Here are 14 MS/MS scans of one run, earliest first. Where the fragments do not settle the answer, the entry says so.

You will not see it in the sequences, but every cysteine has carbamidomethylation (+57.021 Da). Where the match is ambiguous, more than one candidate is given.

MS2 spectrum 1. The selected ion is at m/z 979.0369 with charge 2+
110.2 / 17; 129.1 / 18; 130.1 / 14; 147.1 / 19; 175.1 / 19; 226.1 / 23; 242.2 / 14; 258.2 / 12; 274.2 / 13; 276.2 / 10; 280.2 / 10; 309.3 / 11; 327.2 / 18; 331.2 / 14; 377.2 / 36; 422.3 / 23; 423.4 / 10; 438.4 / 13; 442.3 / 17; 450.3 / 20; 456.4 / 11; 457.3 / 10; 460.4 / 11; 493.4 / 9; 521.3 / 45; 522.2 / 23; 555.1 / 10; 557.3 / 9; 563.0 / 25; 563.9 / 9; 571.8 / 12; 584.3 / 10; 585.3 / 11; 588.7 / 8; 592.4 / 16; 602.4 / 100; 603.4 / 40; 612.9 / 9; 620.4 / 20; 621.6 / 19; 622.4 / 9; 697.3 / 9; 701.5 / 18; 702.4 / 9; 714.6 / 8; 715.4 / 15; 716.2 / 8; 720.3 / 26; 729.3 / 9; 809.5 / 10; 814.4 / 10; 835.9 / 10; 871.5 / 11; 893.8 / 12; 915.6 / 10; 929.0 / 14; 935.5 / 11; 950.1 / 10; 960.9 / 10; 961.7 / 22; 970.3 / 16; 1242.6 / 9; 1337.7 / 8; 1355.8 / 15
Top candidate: VAAAHAVHNGLTVLPQTEK with an M+1 precursor
Certainty: 95%
Close rivals: none
Calculated monoisotopic mass: 1955.0589 Da
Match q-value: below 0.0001
What each peak is: 602.4 y5, 521.3 b6, 603.4 y5 13C, 377.2 y3, 422.3 a5, 620.4 b7, 450.3 b5, 147.1 y1, 129.1 y1-H2O, 110.2 immonium H, 592.4 a7, 715.4 y6, 242.2 b3, 258.2 y2-H2O, 893.8 y17++, 871.5 b9, 276.2 y2, 915.6 y8, 814.4 y7, 584.3 y5-H2O, 716.2 y6 13C, 1337.7 b14-NH3

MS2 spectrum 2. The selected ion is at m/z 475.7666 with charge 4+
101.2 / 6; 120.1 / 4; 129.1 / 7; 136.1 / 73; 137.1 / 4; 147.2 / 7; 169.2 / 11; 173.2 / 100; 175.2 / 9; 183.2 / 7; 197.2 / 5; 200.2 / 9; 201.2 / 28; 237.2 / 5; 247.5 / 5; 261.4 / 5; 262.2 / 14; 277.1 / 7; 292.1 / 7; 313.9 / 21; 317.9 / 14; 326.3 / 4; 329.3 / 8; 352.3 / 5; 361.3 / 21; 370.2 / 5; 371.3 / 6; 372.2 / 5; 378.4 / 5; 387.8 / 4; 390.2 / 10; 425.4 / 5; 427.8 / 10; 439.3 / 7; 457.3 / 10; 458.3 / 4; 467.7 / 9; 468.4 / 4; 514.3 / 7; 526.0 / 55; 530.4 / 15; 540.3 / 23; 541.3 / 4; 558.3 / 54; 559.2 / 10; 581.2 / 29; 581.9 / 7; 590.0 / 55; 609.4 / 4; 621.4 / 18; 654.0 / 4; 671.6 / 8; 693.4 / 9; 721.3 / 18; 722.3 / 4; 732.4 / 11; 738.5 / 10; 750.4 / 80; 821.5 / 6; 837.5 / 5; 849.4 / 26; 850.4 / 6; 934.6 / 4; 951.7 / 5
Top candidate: RVGGSTYQVPVEVRPVR with an M+1 precursor
Certainty: 60%
Close rivals: RVGGSTYQ[Deamidated]VPVEVRPVR (25%)
What each peak is for the leading candidate: 136.1 immonium Y, 590.0 y10++, 526.0 y9++, 558.3 b6, 849.4 b8, 540.3 b6-H2O, 313.9 y5++, 361.3 b7++, 721.3 b7, 317.9 y8+++, 457.3 b5, 427.8 y7++, 559.2 b6 13C, 738.5 y6-NH3, 175.2 y1, 693.4 a7, 671.6 y11++, 439.3 b5-H2O, 850.4 b8 13C, 371.3 y3, 951.7 y8, 378.4 y6++, 425.4 b8++, 370.2 b4, 837.5 y7-NH3, 609.4 y5-NH3, 722.3 b7 13C, 458.3 b5 13C

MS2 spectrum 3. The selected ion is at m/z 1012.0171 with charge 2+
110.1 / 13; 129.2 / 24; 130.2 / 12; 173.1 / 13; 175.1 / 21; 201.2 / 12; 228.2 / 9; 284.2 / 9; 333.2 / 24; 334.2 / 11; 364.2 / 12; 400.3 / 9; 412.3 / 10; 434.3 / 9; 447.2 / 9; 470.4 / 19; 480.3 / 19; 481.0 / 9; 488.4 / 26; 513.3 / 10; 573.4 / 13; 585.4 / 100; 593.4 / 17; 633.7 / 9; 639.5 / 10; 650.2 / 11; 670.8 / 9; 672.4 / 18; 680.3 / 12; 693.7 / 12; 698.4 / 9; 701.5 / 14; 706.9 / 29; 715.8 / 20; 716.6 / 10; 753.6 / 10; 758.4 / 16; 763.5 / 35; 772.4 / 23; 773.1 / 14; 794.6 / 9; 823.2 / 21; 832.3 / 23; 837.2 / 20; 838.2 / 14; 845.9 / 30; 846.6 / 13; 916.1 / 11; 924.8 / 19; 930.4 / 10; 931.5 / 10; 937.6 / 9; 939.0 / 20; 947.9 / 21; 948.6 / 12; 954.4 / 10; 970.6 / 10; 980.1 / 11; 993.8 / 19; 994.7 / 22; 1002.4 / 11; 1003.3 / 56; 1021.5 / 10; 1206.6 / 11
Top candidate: TVLRN[Deamidated]NAGGHANHSLFWK
Certainty: 85%
Close rivals: another sequence or form (15%)
Calculated monoisotopic mass: 2022.0184 Da
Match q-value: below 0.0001
What each peak is: 585.4 b5, 1003.3 prec-H2O++, 763.5 b15-H2O++, 129.2 y1-H2O, 333.2 y2, 480.3 y3, 470.4 b4, 593.4 y4, 173.1 a2, 110.1 immonium H, 680.3 y5, 201.2 b2, 1002.4 y8, 1206.6 b12, 931.5 y7, 1021.5 b10

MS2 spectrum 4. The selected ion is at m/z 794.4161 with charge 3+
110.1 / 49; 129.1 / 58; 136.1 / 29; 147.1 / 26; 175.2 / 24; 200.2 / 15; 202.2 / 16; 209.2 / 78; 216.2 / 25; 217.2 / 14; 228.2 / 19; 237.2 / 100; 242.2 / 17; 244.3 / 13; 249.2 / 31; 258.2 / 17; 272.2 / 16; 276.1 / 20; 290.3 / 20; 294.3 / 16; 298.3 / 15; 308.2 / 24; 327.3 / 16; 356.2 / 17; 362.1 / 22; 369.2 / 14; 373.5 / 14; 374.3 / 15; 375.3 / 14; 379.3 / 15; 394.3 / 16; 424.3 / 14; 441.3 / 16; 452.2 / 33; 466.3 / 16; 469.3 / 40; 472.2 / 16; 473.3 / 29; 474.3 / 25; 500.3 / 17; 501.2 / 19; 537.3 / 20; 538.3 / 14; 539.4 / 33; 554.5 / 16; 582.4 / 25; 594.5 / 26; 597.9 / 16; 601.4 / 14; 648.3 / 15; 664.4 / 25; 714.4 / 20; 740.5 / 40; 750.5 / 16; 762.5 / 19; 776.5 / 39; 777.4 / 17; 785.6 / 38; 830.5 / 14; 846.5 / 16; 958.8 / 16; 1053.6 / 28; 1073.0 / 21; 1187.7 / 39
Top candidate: HVAASKPEFVKPEDVSADVVEK
Certainty: 99%
Close rivals: none
Calculated monoisotopic mass: 2380.2274 Da
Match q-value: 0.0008
Specificity: one end was not made by the enzyme
What each peak is: 237.2 b2, 209.2 a2, 129.1 y1-H2O, 110.1 immonium H, 1187.7 y11, 1053.6 b20++, 147.1 y1, 594.5 b6 or y11++, 308.2 b3, 1073.0 y20++, 276.1 y2, 258.2 y2-H2O, 597.9 b11++, 846.5 y8, 958.8 y17++, 466.3 b5, 374.3 y7++, 379.3 b4

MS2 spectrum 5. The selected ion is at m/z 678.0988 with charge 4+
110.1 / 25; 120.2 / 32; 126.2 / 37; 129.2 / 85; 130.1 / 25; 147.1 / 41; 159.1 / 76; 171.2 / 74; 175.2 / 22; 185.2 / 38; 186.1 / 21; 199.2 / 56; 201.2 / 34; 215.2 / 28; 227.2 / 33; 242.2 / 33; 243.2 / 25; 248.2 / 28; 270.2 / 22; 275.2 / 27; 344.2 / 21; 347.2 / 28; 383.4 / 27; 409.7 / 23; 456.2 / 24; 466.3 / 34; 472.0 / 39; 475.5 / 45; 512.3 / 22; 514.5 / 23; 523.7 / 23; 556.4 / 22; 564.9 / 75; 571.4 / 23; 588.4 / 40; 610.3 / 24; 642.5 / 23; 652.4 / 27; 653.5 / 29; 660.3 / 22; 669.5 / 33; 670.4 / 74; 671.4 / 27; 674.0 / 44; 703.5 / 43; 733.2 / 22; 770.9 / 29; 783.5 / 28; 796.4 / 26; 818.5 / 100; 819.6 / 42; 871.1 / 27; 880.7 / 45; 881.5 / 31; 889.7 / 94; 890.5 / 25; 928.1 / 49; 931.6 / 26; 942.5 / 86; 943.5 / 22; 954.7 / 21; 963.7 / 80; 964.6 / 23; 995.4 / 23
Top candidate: [Carbamyl]-KVLESAIANAEHNDGADIDDLKVTK
Certainty: 40%
Close rivals: another sequence or form (60%)
What each peak is: 818.5 y7, 129.2 y1-H2O, 963.7 y18++, 928.1 y17++, 475.5 y4, 674.0 prec-H2O++++, 703.5 y6, 819.6 y7 13C, 147.1 y1, 588.4 y5, 770.9 y14++, 347.2 y3, 248.2 y2, 871.1 y16++, 931.6 y8, 110.1 immonium H, 571.4 y5-NH3, 514.5 y14+++, 733.2 y21+++, 954.7 y18-H2O++

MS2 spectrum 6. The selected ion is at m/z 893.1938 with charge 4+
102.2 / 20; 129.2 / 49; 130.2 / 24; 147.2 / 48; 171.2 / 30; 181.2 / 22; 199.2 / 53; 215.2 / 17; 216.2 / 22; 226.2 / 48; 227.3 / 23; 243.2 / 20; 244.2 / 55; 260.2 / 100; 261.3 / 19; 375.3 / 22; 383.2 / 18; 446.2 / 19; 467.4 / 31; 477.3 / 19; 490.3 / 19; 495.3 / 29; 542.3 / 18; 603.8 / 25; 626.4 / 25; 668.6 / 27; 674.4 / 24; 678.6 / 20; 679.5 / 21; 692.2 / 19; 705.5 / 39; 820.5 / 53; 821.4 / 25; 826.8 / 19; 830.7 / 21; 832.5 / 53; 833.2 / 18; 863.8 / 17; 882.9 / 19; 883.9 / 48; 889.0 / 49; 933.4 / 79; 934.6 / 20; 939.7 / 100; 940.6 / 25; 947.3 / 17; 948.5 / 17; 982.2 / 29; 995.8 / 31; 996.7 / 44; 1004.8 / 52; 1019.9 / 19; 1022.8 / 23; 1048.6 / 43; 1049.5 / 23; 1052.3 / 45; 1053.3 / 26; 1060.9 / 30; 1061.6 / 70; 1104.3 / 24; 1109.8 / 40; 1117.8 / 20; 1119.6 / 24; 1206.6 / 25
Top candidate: ENPTALFHQVCGDRPATLLLESADIDSKDDLK with an M+1 precursor
Certainty: 55%
Close rivals: ENPTALFHQ[Deamidated]VCGDRPATLLLESADIDSKDDLK (30%); another sequence or form (15%)
What each peak is for the leading candidate: 260.2 y2, 933.4 y8, 244.2 b2, 820.5 y7, 1004.8 b18++, 129.2 y1-H2O, 226.2 b2-H2O, 147.2 y1, 1048.6 y9, 705.5 y6, 467.4 y8++, 982.2 y26+++, 495.3 b5-H2O, 668.6 y12++, 603.8 y11++, 626.4 b6, 821.4 y7 13C, 1206.6 y11, 1119.6 y10, 1049.5 y9 13C, 216.2 a2, 375.3 y3, 102.2 a1, 934.6 y8 13C, 243.2 y2-NH3, 1117.8 b20++, 490.3 y4

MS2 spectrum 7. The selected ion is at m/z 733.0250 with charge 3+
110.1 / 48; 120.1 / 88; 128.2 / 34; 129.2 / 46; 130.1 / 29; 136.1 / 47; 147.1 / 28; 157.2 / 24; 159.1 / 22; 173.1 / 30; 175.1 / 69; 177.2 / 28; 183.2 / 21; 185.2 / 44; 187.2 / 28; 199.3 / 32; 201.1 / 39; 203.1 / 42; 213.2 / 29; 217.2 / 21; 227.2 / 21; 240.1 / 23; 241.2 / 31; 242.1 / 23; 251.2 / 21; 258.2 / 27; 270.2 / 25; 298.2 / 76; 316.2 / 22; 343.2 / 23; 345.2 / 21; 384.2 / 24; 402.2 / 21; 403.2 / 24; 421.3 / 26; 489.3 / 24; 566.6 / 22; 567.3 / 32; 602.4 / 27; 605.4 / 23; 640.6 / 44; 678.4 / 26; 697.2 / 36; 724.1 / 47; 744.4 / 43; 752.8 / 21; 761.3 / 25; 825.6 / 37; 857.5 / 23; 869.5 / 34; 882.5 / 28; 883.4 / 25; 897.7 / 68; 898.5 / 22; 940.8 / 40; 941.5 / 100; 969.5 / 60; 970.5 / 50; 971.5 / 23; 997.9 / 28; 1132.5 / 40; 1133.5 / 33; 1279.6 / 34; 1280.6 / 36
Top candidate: DSLSGSEQIFYSGFKEFVR with an M+1 precursor
Certainty: 98%
Close rivals: none
Calculated monoisotopic mass: 2195.0535 Da
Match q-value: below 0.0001
What each peak is: 120.1 immonium F, 298.2 b3-H2O, 175.1 y1, 897.7 y15++, 969.5 y8, 136.1 immonium Y, 640.6 y10++, 203.1 b2, 1132.5 y9, 940.8 y16++, 825.6 y6 or y13++, 697.2 y11++, 1279.6 y10, 1133.5 y9 13C, 882.5 y7, 997.9 y17++, 678.4 y5, 421.3 y3, 761.3 y12++, 403.2 b4, 157.2 y1-H2O, 605.4 b11-H2O++, 316.2 b3

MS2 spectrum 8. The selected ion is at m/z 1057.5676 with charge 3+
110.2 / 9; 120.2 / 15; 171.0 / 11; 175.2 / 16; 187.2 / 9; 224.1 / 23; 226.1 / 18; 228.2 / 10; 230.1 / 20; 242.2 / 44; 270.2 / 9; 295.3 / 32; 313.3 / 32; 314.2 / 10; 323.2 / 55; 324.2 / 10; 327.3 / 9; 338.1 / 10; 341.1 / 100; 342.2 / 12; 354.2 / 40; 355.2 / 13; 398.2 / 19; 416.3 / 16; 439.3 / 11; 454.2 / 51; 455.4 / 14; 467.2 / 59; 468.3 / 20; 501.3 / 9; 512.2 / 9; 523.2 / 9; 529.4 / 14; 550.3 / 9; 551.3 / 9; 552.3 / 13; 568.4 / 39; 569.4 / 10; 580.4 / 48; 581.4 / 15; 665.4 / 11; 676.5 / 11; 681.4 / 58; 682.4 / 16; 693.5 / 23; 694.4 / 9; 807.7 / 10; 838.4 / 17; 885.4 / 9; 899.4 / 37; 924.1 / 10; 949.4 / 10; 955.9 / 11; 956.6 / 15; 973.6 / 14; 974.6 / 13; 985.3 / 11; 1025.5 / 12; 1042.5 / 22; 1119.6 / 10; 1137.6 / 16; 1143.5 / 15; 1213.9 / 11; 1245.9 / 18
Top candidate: [Delta:H(2)C(2)]-GGTVLNIPQQLILPDTVHEGIIINSAEM[Oxidation]R
Certainty: 40%
Close rivals: another sequence or form (60%)
What each peak is: 341.1 b4, 681.4 b7, 323.2 b4-H2O, 454.2 b5, 242.2 b3, 568.4 b6, 899.4 y16++, 693.5 y12++, 224.1 b3-H2O, 1245.9 y22++, 226.1 y3++, 175.2 y1, 682.4 b7 13C, 455.4 b5 13C, 949.4 y8, 1119.6 y10, 569.4 b6 13C, 550.3 b6-H2O, 110.2 immonium H

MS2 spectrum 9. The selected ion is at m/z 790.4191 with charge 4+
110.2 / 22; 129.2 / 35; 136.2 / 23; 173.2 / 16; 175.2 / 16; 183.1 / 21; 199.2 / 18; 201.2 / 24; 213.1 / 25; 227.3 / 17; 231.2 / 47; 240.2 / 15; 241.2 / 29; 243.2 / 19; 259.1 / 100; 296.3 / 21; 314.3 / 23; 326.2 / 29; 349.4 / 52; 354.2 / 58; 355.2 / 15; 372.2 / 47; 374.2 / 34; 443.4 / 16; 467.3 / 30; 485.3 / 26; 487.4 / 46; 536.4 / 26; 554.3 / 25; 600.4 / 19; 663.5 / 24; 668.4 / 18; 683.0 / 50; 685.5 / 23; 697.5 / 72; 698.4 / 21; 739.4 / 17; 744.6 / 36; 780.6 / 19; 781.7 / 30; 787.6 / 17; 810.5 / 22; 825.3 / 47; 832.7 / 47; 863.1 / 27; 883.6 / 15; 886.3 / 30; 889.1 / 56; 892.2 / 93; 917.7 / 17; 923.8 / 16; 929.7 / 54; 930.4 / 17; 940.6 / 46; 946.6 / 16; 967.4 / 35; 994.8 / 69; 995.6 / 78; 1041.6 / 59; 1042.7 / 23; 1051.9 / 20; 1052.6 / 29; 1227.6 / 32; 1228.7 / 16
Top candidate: EEILSILEKNPDIGEIHWTGGEPLLAQR with an M+1 precursor
Certainty: 98%
Close rivals: none
Calculated monoisotopic mass: 3156.6455 Da
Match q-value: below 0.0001
Protein match: Putative radical SAM superfamily protein 2 (SPN3US_0164, G5DEQ7)
Position in protein: 13-40
Protein's organism: Salmonella phage
What each peak is: 259.1 b2, 892.2 y24+++, 697.5 y6, 1041.6 y10, 354.2 b3-H2O, 889.1 y16++, 929.7 y25+++, 349.4 y6++, 683.0 y12++, 825.3 y22+++, 231.2 a2, 372.2 b3, 832.7 y15++, 487.4 y4, 940.6 y9, 744.6 y20+++, 967.4 y26+++, 374.2 y3, 1227.6 y11, 467.3 b4-H2O, 863.1 y23+++, 536.4 y14+++, 485.3 b4, 554.3 b5-H2O, 1042.7 y10 13C, 685.5 b6, 110.2 immonium H, 698.4 y6 13C, 1051.9 y19++, 243.2 b4++, 600.4 y5, 787.6 y21+++, 946.6 y17++, 175.2 y1, 1228.7 y11 13C, 883.6 y8, 355.2 b3-H2O 13C

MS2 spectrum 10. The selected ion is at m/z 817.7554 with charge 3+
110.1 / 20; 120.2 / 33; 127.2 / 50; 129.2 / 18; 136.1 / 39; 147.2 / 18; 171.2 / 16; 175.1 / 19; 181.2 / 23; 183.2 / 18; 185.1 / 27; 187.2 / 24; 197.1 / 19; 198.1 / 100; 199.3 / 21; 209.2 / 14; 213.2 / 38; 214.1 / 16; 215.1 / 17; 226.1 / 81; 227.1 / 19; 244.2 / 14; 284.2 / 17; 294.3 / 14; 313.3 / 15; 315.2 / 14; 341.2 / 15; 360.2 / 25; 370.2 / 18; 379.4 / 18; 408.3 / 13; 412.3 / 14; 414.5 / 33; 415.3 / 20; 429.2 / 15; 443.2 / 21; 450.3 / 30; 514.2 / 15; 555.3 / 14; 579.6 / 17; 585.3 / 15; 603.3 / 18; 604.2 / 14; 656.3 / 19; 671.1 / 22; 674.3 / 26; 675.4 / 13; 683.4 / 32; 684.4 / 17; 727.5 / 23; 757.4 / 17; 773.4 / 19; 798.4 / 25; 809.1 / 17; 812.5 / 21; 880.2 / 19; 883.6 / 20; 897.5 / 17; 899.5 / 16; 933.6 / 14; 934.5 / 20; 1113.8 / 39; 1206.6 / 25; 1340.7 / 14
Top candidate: [Delta:H(2)C(2)]-QAPDFTAAAVLGSGEIVDKFNFK
Certainty: 90%
Close rivals: none
Calculated monoisotopic mass: 2450.2482 Da
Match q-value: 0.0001
What each peak is: 198.1 a2, 226.1 b2, 127.2 a1, 1113.8 y21++, 120.2 immonium F, 683.4 y5, 798.4 y6, 727.5 y13++, 671.1 y12++, 812.5 y15++, 883.6 y17++, 129.2 y1-H2O, 147.2 y1, 897.5 y7, 757.4 b7, 684.4 y5 13C, 899.5 b9, 585.3 b5, 1340.7 y12, 294.3 y2, 209.2 b2-NH3, 555.3 y4, 408.3 y3

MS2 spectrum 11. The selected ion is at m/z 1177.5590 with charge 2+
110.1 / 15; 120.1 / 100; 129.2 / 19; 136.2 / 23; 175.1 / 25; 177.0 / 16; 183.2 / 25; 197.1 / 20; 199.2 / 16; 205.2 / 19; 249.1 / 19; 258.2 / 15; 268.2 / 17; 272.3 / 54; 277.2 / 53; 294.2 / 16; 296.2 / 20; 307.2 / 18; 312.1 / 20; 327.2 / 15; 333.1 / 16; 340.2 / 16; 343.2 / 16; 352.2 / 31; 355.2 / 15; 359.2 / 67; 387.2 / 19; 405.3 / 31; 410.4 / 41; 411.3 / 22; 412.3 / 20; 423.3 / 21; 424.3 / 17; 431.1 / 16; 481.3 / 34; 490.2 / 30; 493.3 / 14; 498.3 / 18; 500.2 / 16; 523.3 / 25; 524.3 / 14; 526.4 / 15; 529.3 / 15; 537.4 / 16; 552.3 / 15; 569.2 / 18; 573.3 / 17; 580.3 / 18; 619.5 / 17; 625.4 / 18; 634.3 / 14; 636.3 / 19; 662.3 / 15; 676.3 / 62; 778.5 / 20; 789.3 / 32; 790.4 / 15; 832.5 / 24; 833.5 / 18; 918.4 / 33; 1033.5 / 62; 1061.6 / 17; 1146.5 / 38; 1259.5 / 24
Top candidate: GFFEQANGGSVLLDEIGEMSPR with an M+1 precursor
Certainty: 95%
Close rivals: none
Calculated monoisotopic mass: 2352.1056 Da
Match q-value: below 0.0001
What each peak is: 120.1 immonium F, 359.2 y3, 676.3 y6, 1033.5 y9, 272.3 y2, 1146.5 y10, 481.3 b4, 918.4 y8, 789.3 y7, 352.2 b3, 490.2 y4, 175.1 y1, 1259.5 y11, 205.2 b2, 619.5 y5, 177.0 a2, 662.3 b6-H2O, 790.4 y7 13C

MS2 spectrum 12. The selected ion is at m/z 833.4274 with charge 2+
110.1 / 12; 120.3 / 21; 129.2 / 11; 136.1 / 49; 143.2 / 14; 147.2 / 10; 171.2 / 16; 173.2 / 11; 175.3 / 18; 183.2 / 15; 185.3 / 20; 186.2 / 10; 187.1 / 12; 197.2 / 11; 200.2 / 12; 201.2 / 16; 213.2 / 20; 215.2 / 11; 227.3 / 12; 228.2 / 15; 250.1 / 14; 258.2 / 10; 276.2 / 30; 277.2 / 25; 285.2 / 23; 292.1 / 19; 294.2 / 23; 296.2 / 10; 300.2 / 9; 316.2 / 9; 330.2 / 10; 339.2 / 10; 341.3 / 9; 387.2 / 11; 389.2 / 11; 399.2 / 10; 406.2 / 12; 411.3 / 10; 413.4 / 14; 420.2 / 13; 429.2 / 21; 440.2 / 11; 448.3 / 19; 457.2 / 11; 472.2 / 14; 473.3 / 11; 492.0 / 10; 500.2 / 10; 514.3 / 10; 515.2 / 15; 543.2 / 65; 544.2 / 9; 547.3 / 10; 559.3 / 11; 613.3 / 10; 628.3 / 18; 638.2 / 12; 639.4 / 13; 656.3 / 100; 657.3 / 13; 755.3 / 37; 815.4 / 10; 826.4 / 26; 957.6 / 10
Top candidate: [Delta:H(2)C(2)]-VSTDNIVAVGLNYQF
Certainty: 90%
Close rivals: none
Calculated monoisotopic mass: 1664.8410 Da
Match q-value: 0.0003
What each peak is: 656.3 b6, 543.2 b5, 136.1 immonium Y, 755.3 b7, 276.2 y2-H2O, 826.4 b8, 294.2 y2, 429.2 b4, 213.2 b2, 628.3 a6, 515.2 a5, 657.3 b6 13C, 639.4 b6-NH3, 638.2 b6-H2O, 457.2 y3, 296.2 b3-H2O, 411.3 b4-H2O, 544.2 b5 13C

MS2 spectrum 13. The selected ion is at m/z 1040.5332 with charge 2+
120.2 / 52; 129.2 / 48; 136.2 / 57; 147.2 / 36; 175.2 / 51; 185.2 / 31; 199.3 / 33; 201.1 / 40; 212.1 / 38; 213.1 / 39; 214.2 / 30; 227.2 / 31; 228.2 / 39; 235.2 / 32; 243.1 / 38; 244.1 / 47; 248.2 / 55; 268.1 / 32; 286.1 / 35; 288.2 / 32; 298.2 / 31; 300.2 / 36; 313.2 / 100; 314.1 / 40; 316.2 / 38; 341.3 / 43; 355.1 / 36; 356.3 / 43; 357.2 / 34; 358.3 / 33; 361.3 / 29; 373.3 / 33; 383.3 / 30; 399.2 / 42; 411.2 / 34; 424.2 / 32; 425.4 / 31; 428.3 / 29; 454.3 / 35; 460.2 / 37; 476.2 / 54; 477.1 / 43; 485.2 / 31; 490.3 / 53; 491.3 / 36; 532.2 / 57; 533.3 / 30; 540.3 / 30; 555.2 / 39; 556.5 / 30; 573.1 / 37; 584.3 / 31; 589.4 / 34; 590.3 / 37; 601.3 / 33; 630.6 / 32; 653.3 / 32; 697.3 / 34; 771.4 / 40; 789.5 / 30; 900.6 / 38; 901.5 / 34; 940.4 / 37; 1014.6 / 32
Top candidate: GPMSSLYGSDALGGVVN[Deamidated]IITK
Certainty: 95%
Close rivals: none
Calculated monoisotopic mass: 2079.0558 Da
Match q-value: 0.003
What each peak is: 136.2 immonium Y, 248.2 y2, 555.2 b6-H2O, 460.2 b5, 573.1 b6, 147.2 y1, 355.1 b4-H2O, 286.1 b3, 589.4 y5, 373.3 b4, 268.1 b3-H2O, 1014.6 y10, 361.3 y3

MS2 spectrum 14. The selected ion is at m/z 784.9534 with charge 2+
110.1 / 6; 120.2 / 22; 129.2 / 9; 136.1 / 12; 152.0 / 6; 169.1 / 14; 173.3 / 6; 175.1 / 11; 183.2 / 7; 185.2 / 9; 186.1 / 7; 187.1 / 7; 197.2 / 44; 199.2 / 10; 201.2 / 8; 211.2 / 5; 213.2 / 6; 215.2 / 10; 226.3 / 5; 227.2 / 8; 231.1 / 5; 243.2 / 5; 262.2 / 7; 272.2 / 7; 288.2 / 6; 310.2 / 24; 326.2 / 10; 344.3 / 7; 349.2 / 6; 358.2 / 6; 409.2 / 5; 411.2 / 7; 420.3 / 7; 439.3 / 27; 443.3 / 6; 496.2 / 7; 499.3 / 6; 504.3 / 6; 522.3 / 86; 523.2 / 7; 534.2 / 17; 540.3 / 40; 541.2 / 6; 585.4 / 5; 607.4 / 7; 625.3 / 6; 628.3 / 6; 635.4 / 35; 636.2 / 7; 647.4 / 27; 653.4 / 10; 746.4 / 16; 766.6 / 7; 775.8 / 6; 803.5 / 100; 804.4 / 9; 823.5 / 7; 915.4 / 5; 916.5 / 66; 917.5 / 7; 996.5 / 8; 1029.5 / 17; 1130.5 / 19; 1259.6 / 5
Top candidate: [Delta:H(2)C(2)]-LGLETLLGVLNASSR
Certainty: 90%
Close rivals: none
Calculated monoisotopic mass: 1567.8934 Da
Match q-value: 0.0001
What each peak is: 803.5 y8, 522.3 b5-H2O, 916.5 y9, 197.2 b2, 540.3 b5, 635.4 b6-H2O, 439.3 b4, 647.4 y6, 310.2 b3, 1130.5 y11, 534.2 y5, 1029.5 y10, 746.4 y7, 169.1 a2, 175.1 y1, 653.4 b6, 804.4 y8 13C, 823.5 b8, 420.3 y4, 766.6 b7, 917.5 y9 13C, 411.2 a4, 262.2 y2, 636.2 b6-H2O 13C, 349.2 y3, 541.2 b5 13C, 625.3 a6, 1259.6 y12

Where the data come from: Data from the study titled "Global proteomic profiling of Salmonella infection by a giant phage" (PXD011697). Species: Salmonella phage SPN3US. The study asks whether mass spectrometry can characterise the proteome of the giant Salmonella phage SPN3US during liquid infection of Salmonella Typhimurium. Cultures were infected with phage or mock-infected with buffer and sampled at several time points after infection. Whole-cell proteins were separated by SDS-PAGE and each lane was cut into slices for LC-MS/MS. Cells pelleted, boiled in SDS buffer, separated on 12% SDS-PAGE, each lane cut into six slices, reduced (TCEP), alkylated (iodoacetamide), trypsin digested in gel; HPLC-ESI-MS/MS on Orbitrap Fusion Lumos. Sample conditions: material: cells; medium: M9CA medium with glucose. Proteins were proteolysed with trypsin. Acquired on Orbitrap Fusion Lumos. Fragment tolerance: 0.5 m/z.